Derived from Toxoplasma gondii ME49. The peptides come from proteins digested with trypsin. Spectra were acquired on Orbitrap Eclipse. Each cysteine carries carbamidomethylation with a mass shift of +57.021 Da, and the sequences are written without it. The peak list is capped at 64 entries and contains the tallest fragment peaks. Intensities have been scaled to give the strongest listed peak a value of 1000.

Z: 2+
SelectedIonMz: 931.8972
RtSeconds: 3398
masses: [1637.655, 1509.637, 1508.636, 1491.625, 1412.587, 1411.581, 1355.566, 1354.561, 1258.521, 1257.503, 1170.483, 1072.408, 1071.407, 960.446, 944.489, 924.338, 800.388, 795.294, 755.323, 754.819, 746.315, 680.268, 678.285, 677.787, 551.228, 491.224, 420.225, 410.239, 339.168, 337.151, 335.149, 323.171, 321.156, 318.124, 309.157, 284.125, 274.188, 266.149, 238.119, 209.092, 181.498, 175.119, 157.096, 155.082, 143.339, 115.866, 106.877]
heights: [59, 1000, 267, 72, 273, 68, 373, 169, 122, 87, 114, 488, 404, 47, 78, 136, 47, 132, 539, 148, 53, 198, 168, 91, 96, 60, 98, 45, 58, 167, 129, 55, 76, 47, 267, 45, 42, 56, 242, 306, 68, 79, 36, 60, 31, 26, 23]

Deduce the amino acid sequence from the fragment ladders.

Precursor neutral mass is 1861.780 Da (m/z 931.8972, charge state 2+).

Stepping through the y ions from the C-terminus, beginning from water plus a proton (19.018):
y1 175.119: +156.101 = R
y2 335.149: +160.030 = C(+57.02)
y4 551.228: +216.079 = tentatively D + T, or E + S, order unknown
y5 680.268: +129.040 = E
y6 795.294: +115.026 = D
y7 924.338: +129.044 = E
y8 1071.407: +147.069 = F
y9 1170.483: +99.076 = V
y10 1257.503: +87.020 = S
y11 1354.561: +97.058 = P
y12 1411.581: +57.020 = G
y13 1508.636: +97.055 = P
The gap from the last y ion to the whole peptide (MH+) is 354.15, which corresponds to a gap, left open

Result: [354.15]PGPSVFEDE[216.079]CR, incomplete where a mass is shown.

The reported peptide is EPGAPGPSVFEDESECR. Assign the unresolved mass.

Gap 354.15 -> EPGA (354.154)
Gap 216.079 -> SE (216.075)
The whole peptide comes to 1861.779 Da, against 1861.780 measured.

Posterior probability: 99%
Marked peaks: 175.119: y1, 335.149: y2, 551.228: y4, 680.268: y5, 795.294: y6, 924.338: y7, 1071.407: y8, 1170.483: y9, 1257.503: y10, 1354.561: y11, 677.787: y11++, 1411.581: y12, 1508.636: y13, 754.819: y13++, 284.125: b3, 318.124: y2-NH3, 1491.625: y13-NH3, 746.315: y13-NH3++, 209.092: b2-H2O, 337.151: b4-H2O, 491.224: b6-H2O, 323.171: PGAP internal, 339.168: PGPS internal, 1072.408: y8 isotope